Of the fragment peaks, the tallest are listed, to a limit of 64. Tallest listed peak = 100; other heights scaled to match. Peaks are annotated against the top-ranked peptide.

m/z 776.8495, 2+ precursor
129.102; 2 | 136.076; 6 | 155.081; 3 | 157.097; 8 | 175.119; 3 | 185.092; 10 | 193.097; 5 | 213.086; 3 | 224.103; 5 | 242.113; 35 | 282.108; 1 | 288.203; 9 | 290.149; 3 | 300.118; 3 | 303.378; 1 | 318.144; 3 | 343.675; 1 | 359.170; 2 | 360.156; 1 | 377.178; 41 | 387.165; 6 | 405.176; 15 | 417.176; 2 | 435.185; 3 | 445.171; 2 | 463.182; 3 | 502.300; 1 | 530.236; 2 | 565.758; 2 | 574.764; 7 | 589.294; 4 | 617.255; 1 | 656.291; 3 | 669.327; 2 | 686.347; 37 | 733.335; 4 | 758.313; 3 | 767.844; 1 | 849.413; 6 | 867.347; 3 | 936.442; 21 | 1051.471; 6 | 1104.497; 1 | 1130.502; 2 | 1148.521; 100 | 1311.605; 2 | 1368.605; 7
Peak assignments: 136.08 = imm Y | 155.08 = PG internal | 157.10 = a(2) | 175.12 = y(1) | 185.09 = b(2) | 213.09 = PD internal | 224.10 = b(3)-H2O | 242.11 = b(3) | 282.11 = PDS-H2O internal | 300.12 = PDS internal | 318.14 = PGY internal | 387.17 = b(4)-H2O | 405.18 = b(4) | 463.18 = YPDS internal | 565.76 = y(10)-H2O++ | 574.76 = y(10)++ | 589.29 = y(5) | 617.26 = b(6) | 656.29 = y(11)++ | 686.35 = y(6) | 733.34 = y(13)++ | 767.84 = p-H2O++ | 849.41 = y(7) | 867.35 = b(8) | 936.44 = y(8) | 1051.47 = y(9) | 1130.50 = y(10)-H2O | 1148.52 = y(10) | 1368.61 = y(12)
Likeliest peptide: SPGYPDSYPPDTTR (prob. 0.99)
Mods: none | Elemental formula: C68H97N17O25 | Monoisotopic mass: 1551.6842 Da | Precursor mass error: +0.2 ppm | Bonds covered: 10 of 13 | Precursor neutral mass: 1551.684 Da | Stretches of unproven order: P10-T13

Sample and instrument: Proteolytic enzyme: trypsin. These are HCD spectra.